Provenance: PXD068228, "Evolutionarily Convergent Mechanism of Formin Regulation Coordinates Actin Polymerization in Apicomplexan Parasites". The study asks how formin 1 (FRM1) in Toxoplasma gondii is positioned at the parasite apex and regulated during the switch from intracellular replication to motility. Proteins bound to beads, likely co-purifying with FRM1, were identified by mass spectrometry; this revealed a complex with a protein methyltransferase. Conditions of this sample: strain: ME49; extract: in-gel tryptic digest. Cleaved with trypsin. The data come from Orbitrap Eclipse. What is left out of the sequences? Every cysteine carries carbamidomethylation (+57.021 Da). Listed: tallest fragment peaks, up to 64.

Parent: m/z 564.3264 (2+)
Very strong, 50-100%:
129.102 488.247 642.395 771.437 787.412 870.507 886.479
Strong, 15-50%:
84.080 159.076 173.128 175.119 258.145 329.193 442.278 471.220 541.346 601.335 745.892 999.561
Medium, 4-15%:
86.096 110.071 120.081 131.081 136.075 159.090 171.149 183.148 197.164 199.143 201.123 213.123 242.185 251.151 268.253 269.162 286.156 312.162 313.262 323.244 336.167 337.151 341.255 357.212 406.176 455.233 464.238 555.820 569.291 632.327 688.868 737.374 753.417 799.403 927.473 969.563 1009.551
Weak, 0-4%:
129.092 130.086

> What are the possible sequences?
SAVVETVIPGR
Reliability: very high, 99%
Alternatives: none

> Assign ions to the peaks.
175.119 (y1); 329.193 (y3); 442.278 (y4); 541.346 (y5); 642.395 (y6); 771.437 (y7); 870.507 (y8); 969.563 (y9); 159.076 (b2); 258.145 (b3); 357.212 (b4); 312.162 (y3-NH3); 753.417 (y7-H2O); 569.291 (b6-H2O); 131.081 (a2); 555.820 (prec-NH3++); 86.096 (immonium L/I)

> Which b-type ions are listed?
b2, b3 and b4.

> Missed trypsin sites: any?
There are none.